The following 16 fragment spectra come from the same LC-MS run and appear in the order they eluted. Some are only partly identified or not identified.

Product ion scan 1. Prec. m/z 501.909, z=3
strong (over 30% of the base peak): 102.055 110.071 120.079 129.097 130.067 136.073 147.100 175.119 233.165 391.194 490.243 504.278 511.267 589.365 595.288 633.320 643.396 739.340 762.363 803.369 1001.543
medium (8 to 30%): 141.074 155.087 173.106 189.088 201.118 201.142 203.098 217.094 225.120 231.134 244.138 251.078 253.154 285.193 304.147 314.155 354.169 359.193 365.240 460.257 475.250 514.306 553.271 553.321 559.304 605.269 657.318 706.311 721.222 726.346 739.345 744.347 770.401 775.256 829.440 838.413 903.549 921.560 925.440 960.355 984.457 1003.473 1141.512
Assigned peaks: no assignments
Best hit: none found
Neutral mass: 1502.705 Da

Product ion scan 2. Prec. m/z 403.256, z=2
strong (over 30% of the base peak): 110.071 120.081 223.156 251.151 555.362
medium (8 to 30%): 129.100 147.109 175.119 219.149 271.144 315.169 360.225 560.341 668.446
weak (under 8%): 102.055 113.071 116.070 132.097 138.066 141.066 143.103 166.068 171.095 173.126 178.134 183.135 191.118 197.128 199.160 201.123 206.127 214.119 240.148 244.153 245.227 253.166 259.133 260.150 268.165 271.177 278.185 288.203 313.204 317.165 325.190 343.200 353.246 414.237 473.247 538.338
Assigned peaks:
  175.119 y1 +R
  288.203 y2 +L
  555.362 y5 +PGL
  278.185 y5(2+)
  668.446 y6 +L
  251.151 b2 +HL
  271.177 y2-NH3
  538.338 y5-NH3
  223.156 a2
  268.165 int. LPG
  110.071 imm(H)
Best hit: HLPGLLR
Probability correct: 0.35
Lower-ranked matches: n/a
Neutral mass: 804.497 Da

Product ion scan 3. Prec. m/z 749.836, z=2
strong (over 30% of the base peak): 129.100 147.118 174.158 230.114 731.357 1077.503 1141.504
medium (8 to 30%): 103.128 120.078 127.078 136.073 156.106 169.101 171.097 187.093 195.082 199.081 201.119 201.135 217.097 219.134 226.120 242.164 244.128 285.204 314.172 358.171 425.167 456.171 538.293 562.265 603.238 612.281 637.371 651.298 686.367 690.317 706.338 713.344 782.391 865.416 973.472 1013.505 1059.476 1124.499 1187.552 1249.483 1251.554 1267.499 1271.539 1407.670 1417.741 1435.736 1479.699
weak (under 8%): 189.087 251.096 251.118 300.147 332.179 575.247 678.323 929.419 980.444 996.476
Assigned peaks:
  612.281 y5
  782.391 y7 +GL
  929.419 y8 +M[Oxidation]
  1141.504 y10 +PD
  230.114 b2 +TQ
  358.171 b3 +Q
  1077.503 y10-CH4SO
  1251.554 y11-H2O
  690.317 y12-H2O(2+)
  120.078 imm(F)
Best hit: TQQPDM[Oxidation]GLGNM[Oxidation]FK
Probability correct: 0.80
Lower-ranked matches: n/a
Neutral mass: 1497.657 Da

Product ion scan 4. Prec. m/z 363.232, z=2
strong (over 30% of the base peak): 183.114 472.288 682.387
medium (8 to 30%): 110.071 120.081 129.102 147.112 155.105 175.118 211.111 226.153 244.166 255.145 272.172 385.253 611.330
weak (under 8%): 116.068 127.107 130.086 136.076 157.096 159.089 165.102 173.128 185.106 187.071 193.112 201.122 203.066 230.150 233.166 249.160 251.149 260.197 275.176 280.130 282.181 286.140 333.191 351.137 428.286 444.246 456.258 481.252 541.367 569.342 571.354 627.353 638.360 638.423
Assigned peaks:
  147.112 y1 +K
  244.166 y2 +P
  428.286 y4 +AL
  541.367 y5 +I
  638.423 y6 +P
  129.102 y1-H2O
  130.086 y1-NH3
  226.153 y2-H2O
  157.096 a2
Best hit: SPIALPK
Probability correct: 0.90
Lower-ranked matches: n/a
Modified residues: none
Chemical formula: C34H60N8O9
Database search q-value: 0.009
Neutral mass: 724.449 Da
Order not fixed by the main ion series: A4-L5

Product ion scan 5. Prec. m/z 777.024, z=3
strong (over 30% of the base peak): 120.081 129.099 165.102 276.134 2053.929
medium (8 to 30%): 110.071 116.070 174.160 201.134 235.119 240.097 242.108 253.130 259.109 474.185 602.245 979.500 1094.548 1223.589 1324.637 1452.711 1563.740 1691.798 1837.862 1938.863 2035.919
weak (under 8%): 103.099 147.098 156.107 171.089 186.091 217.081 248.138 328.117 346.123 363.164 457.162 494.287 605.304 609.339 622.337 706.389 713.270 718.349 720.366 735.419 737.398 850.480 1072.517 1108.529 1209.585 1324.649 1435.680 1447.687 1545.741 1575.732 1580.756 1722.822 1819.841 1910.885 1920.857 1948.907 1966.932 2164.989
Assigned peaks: no assignments
Best hit: not identified
Neutral mass: 2328.050 Da

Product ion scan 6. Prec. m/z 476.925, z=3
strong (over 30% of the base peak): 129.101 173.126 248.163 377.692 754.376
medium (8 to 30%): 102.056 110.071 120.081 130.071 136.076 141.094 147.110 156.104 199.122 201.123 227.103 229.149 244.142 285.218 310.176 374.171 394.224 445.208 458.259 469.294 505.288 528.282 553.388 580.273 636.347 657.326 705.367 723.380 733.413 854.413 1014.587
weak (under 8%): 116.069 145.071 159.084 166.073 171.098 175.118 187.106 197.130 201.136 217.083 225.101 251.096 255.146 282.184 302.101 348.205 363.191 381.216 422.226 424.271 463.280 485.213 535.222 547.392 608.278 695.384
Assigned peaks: no assignments
Best hit: unknown
Neutral mass: 1427.753 Da

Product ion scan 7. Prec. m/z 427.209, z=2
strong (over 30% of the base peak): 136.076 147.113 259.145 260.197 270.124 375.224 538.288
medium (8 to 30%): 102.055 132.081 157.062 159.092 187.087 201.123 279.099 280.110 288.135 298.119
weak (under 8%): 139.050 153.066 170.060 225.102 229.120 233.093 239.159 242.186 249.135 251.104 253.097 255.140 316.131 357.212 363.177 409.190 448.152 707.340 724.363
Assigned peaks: no assignments
Best hit: none found
Neutral mass: 852.403 Da

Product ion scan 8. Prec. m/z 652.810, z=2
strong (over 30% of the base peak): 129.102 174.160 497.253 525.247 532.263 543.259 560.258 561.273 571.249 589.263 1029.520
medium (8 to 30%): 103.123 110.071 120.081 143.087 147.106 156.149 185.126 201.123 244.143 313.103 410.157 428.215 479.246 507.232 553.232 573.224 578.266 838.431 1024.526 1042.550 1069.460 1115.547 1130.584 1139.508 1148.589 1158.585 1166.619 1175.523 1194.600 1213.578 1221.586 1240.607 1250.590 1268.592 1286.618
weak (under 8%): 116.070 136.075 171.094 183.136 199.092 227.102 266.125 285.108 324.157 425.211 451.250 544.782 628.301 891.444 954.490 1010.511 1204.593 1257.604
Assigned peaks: no assignments
Best hit: no reliable match
Neutral mass: 1303.605 Da

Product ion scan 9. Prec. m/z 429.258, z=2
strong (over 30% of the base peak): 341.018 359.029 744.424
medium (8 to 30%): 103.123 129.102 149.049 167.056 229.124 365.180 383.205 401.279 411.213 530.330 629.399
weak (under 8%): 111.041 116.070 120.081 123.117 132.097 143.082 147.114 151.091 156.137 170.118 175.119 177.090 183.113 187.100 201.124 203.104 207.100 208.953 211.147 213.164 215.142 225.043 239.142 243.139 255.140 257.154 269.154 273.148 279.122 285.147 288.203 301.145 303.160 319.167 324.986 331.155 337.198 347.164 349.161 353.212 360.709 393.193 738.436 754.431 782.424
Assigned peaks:
  175.119 y1 +R
  288.203 y2 +L
  530.330 y4 +EI
  629.399 y5 +V
  744.424 y6 +D
  257.154 y4-NH3(2+)
  201.124 a2
Best hit: IDVEILR
Probability correct: 0.85
Lower-ranked matches: n/a
Modified residues: none
Chemical formula: C38H68N10O12
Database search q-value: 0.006
Neutral mass: 856.501 Da
Order not fixed by the main ion series: E4-I5

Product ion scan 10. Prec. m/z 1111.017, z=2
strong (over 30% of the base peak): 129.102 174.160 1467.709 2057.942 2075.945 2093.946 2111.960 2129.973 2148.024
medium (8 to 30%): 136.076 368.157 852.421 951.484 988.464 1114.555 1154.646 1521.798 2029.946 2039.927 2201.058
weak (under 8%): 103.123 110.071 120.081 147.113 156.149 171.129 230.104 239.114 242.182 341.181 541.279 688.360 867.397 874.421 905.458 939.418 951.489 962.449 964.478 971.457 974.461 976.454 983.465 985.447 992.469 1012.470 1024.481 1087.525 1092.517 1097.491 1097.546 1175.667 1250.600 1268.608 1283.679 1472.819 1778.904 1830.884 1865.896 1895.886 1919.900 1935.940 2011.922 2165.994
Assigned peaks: no assignments
Best hit: unassigned
Neutral mass: 2220.019 Da

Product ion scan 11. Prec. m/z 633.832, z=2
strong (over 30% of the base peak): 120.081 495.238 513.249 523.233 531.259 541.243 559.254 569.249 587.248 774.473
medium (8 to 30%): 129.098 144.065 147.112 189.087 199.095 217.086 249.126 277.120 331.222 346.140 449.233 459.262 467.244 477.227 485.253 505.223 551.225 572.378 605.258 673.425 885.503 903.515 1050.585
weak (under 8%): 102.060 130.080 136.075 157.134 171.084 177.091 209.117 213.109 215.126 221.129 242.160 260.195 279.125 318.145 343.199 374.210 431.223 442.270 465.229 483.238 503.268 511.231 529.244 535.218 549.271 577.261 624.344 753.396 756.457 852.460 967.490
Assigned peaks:
  147.112 y1 +K
  260.195 y2 +L
  572.378 y5 +LQA
  673.425 y6 +T
  774.473 y7 +T
  903.515 y8 +E
  1050.585 y9 +F
  442.270 y4-NH3
  756.457 y7-H2O
  885.503 y8-H2O
  346.140 b3-H2O
  189.087 a2
  343.199 int. TLQ
  120.081 imm(F)
Best hit: DTFETTLQALK
Probability correct: 0.99
Lower-ranked matches: n/a
Modified residues: none
Chemical formula: C56H91N13O20
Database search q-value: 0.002
Neutral mass: 1265.649 Da
Order not fixed by the main ion series: D1-T2, L7-A9

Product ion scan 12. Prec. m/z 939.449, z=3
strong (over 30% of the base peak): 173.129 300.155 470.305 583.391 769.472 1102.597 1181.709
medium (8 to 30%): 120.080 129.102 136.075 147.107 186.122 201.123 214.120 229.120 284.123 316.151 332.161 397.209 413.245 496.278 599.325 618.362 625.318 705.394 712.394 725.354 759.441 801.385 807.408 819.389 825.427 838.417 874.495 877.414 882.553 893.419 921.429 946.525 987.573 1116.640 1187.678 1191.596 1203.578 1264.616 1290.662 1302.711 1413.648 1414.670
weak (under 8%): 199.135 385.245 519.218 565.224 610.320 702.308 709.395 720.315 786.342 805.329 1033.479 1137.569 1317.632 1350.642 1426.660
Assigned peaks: no assignments
Best hit: none found
Neutral mass: 2815.325 Da

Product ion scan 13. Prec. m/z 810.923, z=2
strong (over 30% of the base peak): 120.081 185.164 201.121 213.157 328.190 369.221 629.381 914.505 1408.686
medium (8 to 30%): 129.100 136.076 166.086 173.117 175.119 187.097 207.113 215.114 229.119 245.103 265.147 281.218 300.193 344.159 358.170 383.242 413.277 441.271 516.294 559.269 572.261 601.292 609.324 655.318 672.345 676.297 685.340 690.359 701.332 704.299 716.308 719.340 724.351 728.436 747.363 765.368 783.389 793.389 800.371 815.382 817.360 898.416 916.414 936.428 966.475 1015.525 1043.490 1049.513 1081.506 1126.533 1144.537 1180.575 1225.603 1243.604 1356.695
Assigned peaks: no assignments
Best hit: unidentified
Neutral mass: 1619.831 Da

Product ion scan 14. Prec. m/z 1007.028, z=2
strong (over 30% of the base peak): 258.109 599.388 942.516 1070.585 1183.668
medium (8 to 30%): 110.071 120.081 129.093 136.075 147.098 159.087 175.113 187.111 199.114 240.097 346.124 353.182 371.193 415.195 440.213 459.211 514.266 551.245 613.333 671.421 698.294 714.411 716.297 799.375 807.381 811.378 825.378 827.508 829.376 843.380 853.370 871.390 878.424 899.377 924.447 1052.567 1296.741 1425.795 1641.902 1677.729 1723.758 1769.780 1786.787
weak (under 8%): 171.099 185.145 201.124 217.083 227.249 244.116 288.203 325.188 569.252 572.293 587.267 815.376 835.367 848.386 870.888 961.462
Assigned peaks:
  288.203 y2 +LR
  599.388 y5 +PTL
  714.411 y6 +D
  1070.585 y9 +QDI
  1183.668 y10 +L
  1296.741 y11 +I
  1425.795 y12 +E
  258.109 b2 +EQ
  371.193 b3 +I
  587.267 b5 +SE
  1052.567 y9-H2O
  240.097 b2-H2O
  353.182 b3-H2O
  440.213 b4-H2O
  569.252 b5-H2O
  698.294 b6-H2O
  811.378 b7-H2O
  201.124 int. IS
  217.083 int. SE
  346.124 int. SEE
  459.211 int. ISEE
Best hit: EQISEEILQDIDPTLLR at M+1
Probability correct: 0.90
Lower-ranked matches: n/a
Modified residues: none
Chemical formula: C87H146N22O32
Neutral mass: 2012.041 Da (M+1 peak)
Order not fixed by the main ion series: E1-Q2, S4-E5, Q9-I11, P13-L15, L16-R17

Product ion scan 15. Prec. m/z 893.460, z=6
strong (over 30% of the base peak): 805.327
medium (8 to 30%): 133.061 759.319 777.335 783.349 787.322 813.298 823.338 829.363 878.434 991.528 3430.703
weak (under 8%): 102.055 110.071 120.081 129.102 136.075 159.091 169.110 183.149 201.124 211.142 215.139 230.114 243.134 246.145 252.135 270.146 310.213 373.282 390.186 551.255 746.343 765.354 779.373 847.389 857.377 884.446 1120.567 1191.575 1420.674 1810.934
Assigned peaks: no assignments
Best hit: unidentified
Neutral mass: 5354.716 Da

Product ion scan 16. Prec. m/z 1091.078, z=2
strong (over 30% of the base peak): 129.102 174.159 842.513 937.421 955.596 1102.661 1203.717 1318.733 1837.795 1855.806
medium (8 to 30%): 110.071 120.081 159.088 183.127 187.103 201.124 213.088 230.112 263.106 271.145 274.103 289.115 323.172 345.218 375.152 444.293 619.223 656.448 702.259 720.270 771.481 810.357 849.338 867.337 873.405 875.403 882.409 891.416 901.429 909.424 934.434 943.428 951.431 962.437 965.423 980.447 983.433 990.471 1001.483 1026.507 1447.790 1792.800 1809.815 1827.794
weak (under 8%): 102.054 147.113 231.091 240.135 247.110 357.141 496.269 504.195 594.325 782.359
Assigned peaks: no assignments
Best hit: none found
Neutral mass: 2180.141 Da

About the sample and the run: The protein sample was treated with trypsin for digestion.